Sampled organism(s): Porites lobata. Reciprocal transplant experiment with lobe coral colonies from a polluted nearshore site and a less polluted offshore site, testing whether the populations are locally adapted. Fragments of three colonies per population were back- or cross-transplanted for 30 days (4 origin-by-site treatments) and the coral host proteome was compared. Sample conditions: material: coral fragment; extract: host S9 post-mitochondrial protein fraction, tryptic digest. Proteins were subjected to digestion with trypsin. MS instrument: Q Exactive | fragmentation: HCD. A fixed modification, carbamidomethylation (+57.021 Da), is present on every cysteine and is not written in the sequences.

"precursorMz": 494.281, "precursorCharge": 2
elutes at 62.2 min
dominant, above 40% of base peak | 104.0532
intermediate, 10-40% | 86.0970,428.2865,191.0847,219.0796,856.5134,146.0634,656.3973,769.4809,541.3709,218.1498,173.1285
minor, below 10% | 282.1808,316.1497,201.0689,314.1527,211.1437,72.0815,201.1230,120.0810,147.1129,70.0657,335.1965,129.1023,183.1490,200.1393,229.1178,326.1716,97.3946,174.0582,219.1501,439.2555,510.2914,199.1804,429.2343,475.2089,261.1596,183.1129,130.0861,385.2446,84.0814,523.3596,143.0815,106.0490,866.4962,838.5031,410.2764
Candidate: MSLDLPIAK (almost certain, 99%)
Modified residues: none; Intensity explained: 85%; Backbone bonds with an ion: 7 of 8; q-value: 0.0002; From protein: Muconolactone isomerase domain-containing protein (PLOB_00020395, A0ABN8NJT7); Residues: 189-197; Species: Porites lobata
Annotation:
* 70.0657 = Imm-P
* 84.0814 = Imm-K-NH3
* 86.0970 = Imm-L/I
* 104.0532 = Imm-M
* 129.1023 = y1-H2O
* 130.0861 = y1-NH3
* 147.1129 = y1
* 183.1490 = internal LP-CO
* 191.0847 = a2
* 200.1393 = y2-H2O
* 201.0689 = b2-H2O
* 201.1230 = y2-NH3
* 211.1437 = internal LP
* 218.1498 = y2
* 219.0796 = b2
* 229.1178 = internal LD
* 282.1808 = internal PIA
* 314.1527 = b3-H2O
* 316.1497 = internal SLD
* 326.1716 = internal DLP
* 385.2446 = y7++
* 410.2764 = y4-H2O
* 428.2865 = y4
* 429.2343 = internal SLDL
* 439.2555 = internal LDLP
* 541.3709 = y5
* 656.3973 = y6
* 769.4809 = y7
* 838.5031 = y8-H2O
* 856.5134 = y8